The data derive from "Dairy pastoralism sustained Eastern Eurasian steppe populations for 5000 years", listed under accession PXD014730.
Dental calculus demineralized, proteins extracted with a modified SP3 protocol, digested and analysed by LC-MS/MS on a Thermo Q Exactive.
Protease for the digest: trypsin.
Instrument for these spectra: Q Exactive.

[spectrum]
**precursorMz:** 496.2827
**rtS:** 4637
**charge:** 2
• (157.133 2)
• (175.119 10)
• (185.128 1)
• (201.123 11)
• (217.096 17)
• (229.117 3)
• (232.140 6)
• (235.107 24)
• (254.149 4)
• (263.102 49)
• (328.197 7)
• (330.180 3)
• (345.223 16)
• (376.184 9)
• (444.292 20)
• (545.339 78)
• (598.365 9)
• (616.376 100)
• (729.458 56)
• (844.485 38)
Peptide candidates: {"FDLATVLGR": "99%"}
Modified residues: none | Formula: C45H74N12O13 | Calculated mass: 990.5498 Da | Mass error: +1.0 ppm | Backbone bonds with an ion: 8 of 8
Peak assignments: {"y1": 175.12, "y2": 232.14, "y3": 345.22, "y4": 444.29, "y5": 545.34, "y6": 616.38, "y7": 729.46, "y8": 844.49, "b2": 263.10, "b3": 376.18, "y3-NH3": 328.20, "y6-H2O": 598.37, "a2": 235.11, "int(LA-CO)": 157.13, "int(LA)": 185.13, "int(TV)": 201.12, "int(DL)": 229.12}